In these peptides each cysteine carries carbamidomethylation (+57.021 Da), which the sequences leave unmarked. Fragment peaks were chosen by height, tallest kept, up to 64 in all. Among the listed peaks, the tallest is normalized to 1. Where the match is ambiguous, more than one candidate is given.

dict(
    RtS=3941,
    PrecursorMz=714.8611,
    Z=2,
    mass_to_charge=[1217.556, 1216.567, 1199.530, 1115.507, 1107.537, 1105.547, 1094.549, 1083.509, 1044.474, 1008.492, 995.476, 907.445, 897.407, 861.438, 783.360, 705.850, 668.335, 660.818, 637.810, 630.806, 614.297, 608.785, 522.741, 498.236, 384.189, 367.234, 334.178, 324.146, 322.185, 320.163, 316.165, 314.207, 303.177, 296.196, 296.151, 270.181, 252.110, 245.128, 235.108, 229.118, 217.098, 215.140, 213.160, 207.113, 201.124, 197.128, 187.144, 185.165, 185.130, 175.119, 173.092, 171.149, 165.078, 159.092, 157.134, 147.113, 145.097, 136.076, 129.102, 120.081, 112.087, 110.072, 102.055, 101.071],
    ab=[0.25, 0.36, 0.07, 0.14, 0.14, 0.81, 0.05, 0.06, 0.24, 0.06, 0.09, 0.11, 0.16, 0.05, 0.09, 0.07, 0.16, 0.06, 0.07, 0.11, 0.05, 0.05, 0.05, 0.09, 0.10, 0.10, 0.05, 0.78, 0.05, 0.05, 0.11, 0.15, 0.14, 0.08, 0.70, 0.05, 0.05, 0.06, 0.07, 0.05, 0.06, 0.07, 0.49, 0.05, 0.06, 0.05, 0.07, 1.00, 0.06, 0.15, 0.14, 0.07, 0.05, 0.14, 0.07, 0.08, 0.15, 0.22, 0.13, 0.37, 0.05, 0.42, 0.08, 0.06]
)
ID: VITAFNDGLNHLD (almost certain)
Modified residues: none | Precursor error: +2.2 ppm | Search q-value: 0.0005 | Neutral mass: 1427.708 Da | Termini: one end was not made by the enzyme | Residues the ladder does not order: V1-I2, G8-L9, H11-D13
Fragment matches:
ion	m/z
y3	384.189
y4	498.236
y6	668.335
y7	783.360
y8	897.407
y9	1044.474
y9++	522.741
y10	1115.507
y11	1216.567
y11++	608.785
b2	213.160
b3	314.207
y2-H2O	229.118
y11-NH3	1199.530
b3-H2O	296.196
b4-H2O	367.234
a2	185.165
p-H2O++	705.850
internal TA-CO	145.097
internal TA	173.092
internal IT-CO	187.144
internal IT-H2O	197.128
internal IT	215.140
internal NH	252.110
internal TAF	320.163
H immonium	110.072
F immonium	120.081

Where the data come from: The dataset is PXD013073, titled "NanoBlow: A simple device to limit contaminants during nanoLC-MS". organism=Mus musculus. Whole mouse brain lysed in SDC, reduced/alkylated, trypsin digested, HLB-SPE cleanup; Easy-nLC 1000 with 7 cm C18-AQ column, 12 or 120 min gradients, Q Exactive positive mode, top-15 DDA HCD. The sample: material: brain tryptic digest; dose: 100 ng peptide injected. Proteins were cut into peptides with trypsin. Instrument: Q Exactive; fragmentation: HCD.